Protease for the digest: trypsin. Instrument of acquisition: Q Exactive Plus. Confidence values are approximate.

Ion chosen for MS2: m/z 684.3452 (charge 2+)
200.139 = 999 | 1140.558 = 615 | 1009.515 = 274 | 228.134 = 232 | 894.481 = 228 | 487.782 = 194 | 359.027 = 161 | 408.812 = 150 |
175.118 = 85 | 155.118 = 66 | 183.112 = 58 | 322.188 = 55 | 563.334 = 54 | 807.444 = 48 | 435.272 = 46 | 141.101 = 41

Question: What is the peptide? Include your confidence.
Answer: NIMDSMLQLFR
Probability: 0.99

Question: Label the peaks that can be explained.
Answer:
mz,ion
175.118,y1
322.188,y2
435.272,y3
563.334,y4
807.444,y6
894.481,y7
1009.515,y8
1140.558,y9
228.134,b2
200.139,a2

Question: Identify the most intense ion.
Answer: That peak, m/z 200.139, is a2: the first 2 residues (NI), charge 1+, minus CO.

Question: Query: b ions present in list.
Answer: b2.

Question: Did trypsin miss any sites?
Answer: No site was missed.

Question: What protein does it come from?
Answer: Golgi-specific brefeldin A-resistance guanine nucleotide exchange factor 1 (gbf1.L, A0A8J1L5D9), residues 1073 to 1083 (not unique: other genes encoding it, 3).